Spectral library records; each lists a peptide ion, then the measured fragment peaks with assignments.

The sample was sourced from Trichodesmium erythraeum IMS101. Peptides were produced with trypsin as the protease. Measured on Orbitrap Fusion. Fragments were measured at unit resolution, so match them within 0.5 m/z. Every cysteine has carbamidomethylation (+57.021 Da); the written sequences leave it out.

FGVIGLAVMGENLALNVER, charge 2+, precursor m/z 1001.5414
171.1 | 23 / 175.0 | 41 "y1+" / 201.1 | 28
205.1 | 57 "b2+" / 217.1 | 25 / 226.1 | 50
229.1 | 27 / 240.1 | 32 / 243.1 | 26
259.1 | 23 / 271.1 | 28 / 284.2 | 36
287.0 | 27 "y2-NH3+ or b3-NH3+" / 304.1 | 36 "y2+ or b3+" / 314.3 | 26
327.2 | 28 / 329.0 | 36 / 338.2 | 36
340.2 | 27 / 342.1 | 25 / 344.1 | 35
353.1 | 25 / 361.2 | 27 / 381.2 | 26
386.3 | 27 / 389.2 | 29 "a4+" / 391.2 | 25
397.1 | 25 / 411.2 | 24 / 412.2 | 35
414.2 | 34 / 429.3 | 30 / 430.3 | 26
440.2 | 30 / 446.2 | 32 "a5+" / 455.3 | 30
474.3 | 26 "b5+" / 480.3 | 26 / 509.1 | 32
510.3 | 26 / 511.2 | 41 / 517.2 | 64 "y4+"
518.3 | 23 "y4+ 13C" / 533.3 | 33 / 537.3 | 23
539.2 | 25 / 542.3 | 38 / 545.3 | 28
552.3 | 24 / 554.1 | 23 / 585.6 | 30
587.1 | 26 / 597.3 | 36 / 608.2 | 24
613.3 | 36 / 627.3 | 34 / 630.3 | 28 "y5+"
641.4 | 28 / 644.3 | 23 / 645.2 | 28
655.2 | 28 / 673.3 | 39 "y12++" / 693.8 | 30
702.4 | 34 / 712.4 | 39 / 713.3 | 43
714.2 | 30 / 725.3 | 33 / 744.3 | 23
758.4 | 28 / 761.4 | 32 / 825.0 | 43
829.3 | 24 / 900.5 | 23 / 911.3 | 42
929.5 | 33 / 934.6 | 23 / 1032.6 | 23
1047.0 | 24 / 1057.5 | 31 "y9+" / 1114.5 | 100 "y10+"
1115.5 | 97 / 1116.5 | 24 / 1175.5 | 28
1199.5 | 27 / 1236.5 | 28 / 1245.5 | 91 "y11+"
1246.5 | 77 "y11+ 13C" / 1247.1 | 32 / 1247.5 | 29
1248.6 | 31 / 1287.5 | 26 / 1344.6 | 72 "y12+"
1345.6 | 79 / 1415.6 | 75 "y13+" / 1416.6 | 81 "y13+ 13C"
1585.7 | 57 "y15+" / 1586.6 | 49 "y15+ 13C" / 1586.9 | 34
1772.9 | 26
Est. probability: 99%